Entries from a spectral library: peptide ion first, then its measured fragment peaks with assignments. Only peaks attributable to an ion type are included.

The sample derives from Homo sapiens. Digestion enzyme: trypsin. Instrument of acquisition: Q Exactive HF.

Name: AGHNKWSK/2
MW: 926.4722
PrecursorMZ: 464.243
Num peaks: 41
101.072 4 a2
110.072 100 immonium H
129.066 3 b2
129.102 88 y1-H2O
130.086 39 y1-NH3
147.113 42 y1
159.092 10 immonium W
167.094 5 internal GH-CO
195.088 20 internal GH
216.134 20 y2-H2O
234.144 41 y2
238.130 3 a3
243.145 12 internal NK
248.114 17 b3-H2O
252.109 17 internal HN
266.124 33 b3
347.674 3 b6++
352.174 3 a4
380.166 16 b4
391.210 22 y6-H2O++
391.704 11 y6-NH3++
400.214 48 y6++
419.719 5 y7-H2O++
420.221 29 y3
428.723 28 y7++
429.225 30 internal NKW
437.223 3 internal GHNK
455.236 14 precursor-H2O++
508.263 13 b5
516.254 3 internal NKWS
548.314 3 y4
566.285 3 internal HNKW
644.351 3 y5-H2O
645.334 5 y5-NH3
662.363 34 y5
676.331 11 b6-H2O
677.325 3 b6-NH3
694.339 10 b6
763.364 4 b7-H2O
781.379 5 b7
856.436 3 y7
Posterior probability: 99%

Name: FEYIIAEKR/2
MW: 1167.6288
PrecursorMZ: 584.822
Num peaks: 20
102.055 3 immonium E
120.081 82 immonium F
136.076 43 immonium Y
175.119 36 y1
249.123 68 a2
249.159 27 internal YI-CO
265.117 4 internal EY-CO
277.118 100 b2
277.153 13 internal YI
293.114 3 internal EY
303.213 40 y2
308.692 4 y5++
432.257 12 y3
440.182 36 b3
446.767 5 y7++
503.293 49 y4
616.378 99 y5
729.461 56 y6
892.526 79 y7
1021.568 11 y8
Posterior probability: 99%